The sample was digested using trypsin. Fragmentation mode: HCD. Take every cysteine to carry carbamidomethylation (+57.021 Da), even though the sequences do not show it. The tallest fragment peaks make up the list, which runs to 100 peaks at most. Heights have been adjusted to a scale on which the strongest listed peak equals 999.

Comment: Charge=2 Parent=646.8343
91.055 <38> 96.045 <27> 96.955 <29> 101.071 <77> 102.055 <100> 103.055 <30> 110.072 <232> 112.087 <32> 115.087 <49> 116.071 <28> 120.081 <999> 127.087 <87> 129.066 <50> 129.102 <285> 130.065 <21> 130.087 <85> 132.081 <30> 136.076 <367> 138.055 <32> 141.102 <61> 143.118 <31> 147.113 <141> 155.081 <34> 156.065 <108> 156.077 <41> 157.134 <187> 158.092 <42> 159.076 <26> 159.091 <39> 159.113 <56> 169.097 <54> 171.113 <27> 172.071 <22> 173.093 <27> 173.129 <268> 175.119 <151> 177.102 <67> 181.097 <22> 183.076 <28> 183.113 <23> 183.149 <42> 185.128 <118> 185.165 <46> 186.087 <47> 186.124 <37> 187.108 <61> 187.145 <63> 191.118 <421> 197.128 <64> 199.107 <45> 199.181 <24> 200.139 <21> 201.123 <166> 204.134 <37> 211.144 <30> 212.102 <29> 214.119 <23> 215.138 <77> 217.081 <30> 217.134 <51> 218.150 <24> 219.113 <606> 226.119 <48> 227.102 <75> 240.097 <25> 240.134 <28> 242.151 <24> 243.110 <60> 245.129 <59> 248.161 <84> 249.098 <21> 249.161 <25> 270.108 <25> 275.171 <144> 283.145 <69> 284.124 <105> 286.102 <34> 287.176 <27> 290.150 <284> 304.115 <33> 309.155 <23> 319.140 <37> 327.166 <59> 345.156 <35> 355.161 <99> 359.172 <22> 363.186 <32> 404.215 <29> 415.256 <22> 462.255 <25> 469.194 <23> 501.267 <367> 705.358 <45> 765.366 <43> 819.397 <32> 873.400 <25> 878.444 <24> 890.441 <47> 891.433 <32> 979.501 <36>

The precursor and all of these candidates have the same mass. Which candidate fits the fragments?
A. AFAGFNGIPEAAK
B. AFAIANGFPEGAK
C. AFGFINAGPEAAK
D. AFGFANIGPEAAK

B

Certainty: 99%
Assignments: GA-CO internal = 101.07, immonium E = 102.06, immonium F = 120.08, GA internal = 129.07, y1-H2O = 129.10, y1-NH3 = 130.09, y1 = 147.11, AI-CO internal = 157.13, AN-CO internal = 158.09, NG internal = 172.07, AI internal = 185.13, AN internal = 186.09, a2 = 191.12, PE-CO internal = 199.11, y2-H2O = 200.14, y2-NH3 = 201.12, FP-CO internal = 217.13, y2 = 218.15, b2 = 219.11, PE internal = 227.10, ANG internal = 243.11, FP internal = 245.13, y3 = 275.17, PEG internal = 284.12, b3 = 290.15, NGF internal = 319.14, PEGA internal = 355.16, y4 = 404.22, y5 = 501.27, y7 = 705.36, y8 = 819.40, y9 = 890.44